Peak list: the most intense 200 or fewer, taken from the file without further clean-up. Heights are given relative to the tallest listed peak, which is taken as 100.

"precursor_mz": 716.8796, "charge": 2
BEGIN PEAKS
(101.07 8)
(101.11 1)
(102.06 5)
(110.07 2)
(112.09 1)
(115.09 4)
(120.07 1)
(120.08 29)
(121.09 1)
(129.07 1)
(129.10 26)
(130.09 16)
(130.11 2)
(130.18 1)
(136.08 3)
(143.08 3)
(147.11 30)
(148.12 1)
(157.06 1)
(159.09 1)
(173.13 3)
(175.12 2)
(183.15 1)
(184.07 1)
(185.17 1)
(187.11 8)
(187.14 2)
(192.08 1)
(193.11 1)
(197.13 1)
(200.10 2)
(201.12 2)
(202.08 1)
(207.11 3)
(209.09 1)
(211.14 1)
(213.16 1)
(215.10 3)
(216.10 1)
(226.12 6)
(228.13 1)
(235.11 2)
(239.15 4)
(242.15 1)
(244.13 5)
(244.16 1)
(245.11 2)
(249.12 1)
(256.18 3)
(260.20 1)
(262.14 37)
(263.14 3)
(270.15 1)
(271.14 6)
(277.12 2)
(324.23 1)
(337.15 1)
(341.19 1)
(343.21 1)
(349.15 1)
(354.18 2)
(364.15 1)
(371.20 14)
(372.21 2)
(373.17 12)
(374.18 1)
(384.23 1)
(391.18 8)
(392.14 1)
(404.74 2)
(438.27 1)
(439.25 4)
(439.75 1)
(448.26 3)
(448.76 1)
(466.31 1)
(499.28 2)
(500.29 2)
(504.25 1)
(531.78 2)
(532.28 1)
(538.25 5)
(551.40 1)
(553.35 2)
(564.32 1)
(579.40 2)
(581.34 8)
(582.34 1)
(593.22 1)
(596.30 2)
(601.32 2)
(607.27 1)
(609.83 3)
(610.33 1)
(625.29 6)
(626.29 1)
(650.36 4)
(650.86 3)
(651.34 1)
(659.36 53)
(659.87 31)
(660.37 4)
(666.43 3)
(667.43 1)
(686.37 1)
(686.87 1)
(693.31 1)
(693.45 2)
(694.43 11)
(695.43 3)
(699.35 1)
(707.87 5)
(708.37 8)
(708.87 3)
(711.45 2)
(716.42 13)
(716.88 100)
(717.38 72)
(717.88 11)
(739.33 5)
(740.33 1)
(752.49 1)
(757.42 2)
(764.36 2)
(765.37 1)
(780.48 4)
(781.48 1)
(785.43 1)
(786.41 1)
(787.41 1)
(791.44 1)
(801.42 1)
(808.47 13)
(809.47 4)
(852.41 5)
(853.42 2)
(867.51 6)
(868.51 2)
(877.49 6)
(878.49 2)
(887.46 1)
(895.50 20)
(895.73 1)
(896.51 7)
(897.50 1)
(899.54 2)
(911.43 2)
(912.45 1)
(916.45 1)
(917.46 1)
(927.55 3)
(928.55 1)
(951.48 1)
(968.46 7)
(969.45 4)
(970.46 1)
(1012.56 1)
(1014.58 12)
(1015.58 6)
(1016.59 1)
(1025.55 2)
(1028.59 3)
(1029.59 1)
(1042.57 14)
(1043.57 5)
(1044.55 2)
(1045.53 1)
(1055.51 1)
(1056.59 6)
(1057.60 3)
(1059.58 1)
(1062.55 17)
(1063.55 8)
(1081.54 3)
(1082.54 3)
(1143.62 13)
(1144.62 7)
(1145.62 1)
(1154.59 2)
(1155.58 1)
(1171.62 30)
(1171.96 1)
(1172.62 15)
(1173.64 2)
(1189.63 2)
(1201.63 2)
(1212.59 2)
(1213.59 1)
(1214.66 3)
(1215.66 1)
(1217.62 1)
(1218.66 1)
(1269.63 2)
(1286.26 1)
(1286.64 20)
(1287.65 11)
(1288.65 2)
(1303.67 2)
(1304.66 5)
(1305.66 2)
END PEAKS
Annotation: 101.11 = imm. K, 102.06 = imm. E, 112.09 = imm. R-NH3, 120.08 = imm. F, 121.09 = imm. F 13C, 129.10 = y1-H2O, 130.09 = y1-NH3, 130.11 = y1-H2O 13C, 147.11 = y1, 148.12 = y1 13C, 183.15 = internal PI-CO, 184.07 = internal NS-H2O, 187.11 = a2, 202.08 = internal NS, 207.11 = internal SF-CO, 211.14 = internal PI, 215.10 = b2, 228.13 = internal LN, 235.11 = internal SF, 244.13 = y2-H2O, 245.11 = y2-NH3, 249.12 = internal FE-CO, 256.18 = internal VR, 262.14 = y2, 263.14 = y2 13C, 277.12 = internal FE, 324.23 = internal PIL, 343.21 = a3, 349.15 = internal NSF, 354.18 = b3-NH3, 364.15 = internal SFE, 371.20 = b3, 372.21 = b3 13C, 373.17 = y3-H2O, 374.18 = y3-H2O 13C, 391.18 = y3, 404.74 = b7++, 438.27 = internal PILN, 439.25 = b8-H2O++, 439.75 = b8-H2O++ 13C, 448.26 = b8++, 448.76 = b8++ 13C, 466.31 = internal VRPI, 531.78 = y9++, 532.28 = y9++ 13C, 538.25 = y4, 553.35 = a5, 564.32 = b5-NH3, 581.34 = b5, 582.34 = b5 13C, 601.32 = y10-NH3++, 607.27 = y5-H2O, 609.83 = y10++, 610.33 = y10++ 13C, 625.29 = y5, 626.29 = y5 13C, 650.36 = y11-H2O++, 650.86 = y11-H2O++ 13C, 659.36 = y11++, 659.87 = y11++ 13C, 660.37 = y11++ 13C2, 666.43 = a6, 667.43 = a6 13C, 694.43 = b6, 695.43 = b6 13C, 707.87 = precursor-H2O++, 708.37 = precursor-NH3++, 708.87 = precursor-NH3++ 13C, 716.88 = precursor++, 717.38 = precursor++ 13C, 717.88 = precursor++ 13C2, 739.33 = y6, 740.33 = y6 13C, 780.48 = a7, 791.44 = b7-NH3, 808.47 = b7, 809.47 = b7 13C, 852.41 = y7, 853.42 = y7 13C, 867.51 = a8, 868.51 = a8 13C, 877.49 = b8-H2O, 878.49 = b8-H2O 13C, 895.50 = b8, 896.51 = b8 13C, 897.50 = b8 13C2, 1014.58 = a9, 1015.58 = a9 13C, 1016.59 = a9 13C2, 1025.55 = b9-NH3, 1042.57 = b9, 1043.57 = b9 13C, 1044.55 = y9-H2O, 1045.53 = y9-NH3, 1062.55 = y9, 1063.55 = y9 13C, 1143.62 = a10, 1144.62 = a10 13C, 1154.59 = b10-NH3, 1171.62 = b10, 1172.62 = b10 13C, 1201.63 = y10-NH3, 1218.66 = y10, 1286.64 = b11, 1287.65 = b11 13C, 1288.65 = b11 13C2
Interpretation: DVRPILNSFEDK (confidence 99%)
Mods: none
Calculated mass: 1431.7358 Da
Explained intensity: 82%
Bond coverage: 10 of 11
Protein: Mitochondrial import inner membrane translocase subunit TIM50 (TIM50, Q02776)
Precursor neutral mass: 1431.745 Da
Order taken from the database: P4-I5

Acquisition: The material is from Saccharomyces cerevisiae. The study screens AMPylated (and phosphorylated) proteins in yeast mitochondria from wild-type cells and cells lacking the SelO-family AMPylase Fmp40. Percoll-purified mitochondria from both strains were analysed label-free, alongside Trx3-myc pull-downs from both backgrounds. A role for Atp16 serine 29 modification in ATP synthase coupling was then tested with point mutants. Experimental condition: material: mitochondria; genotype: fmp40 deletion; method: Orbitrap Exploris 480, DDA positive mode. Protein cleavage by trypsin. MS2 fragmentation method: HCD.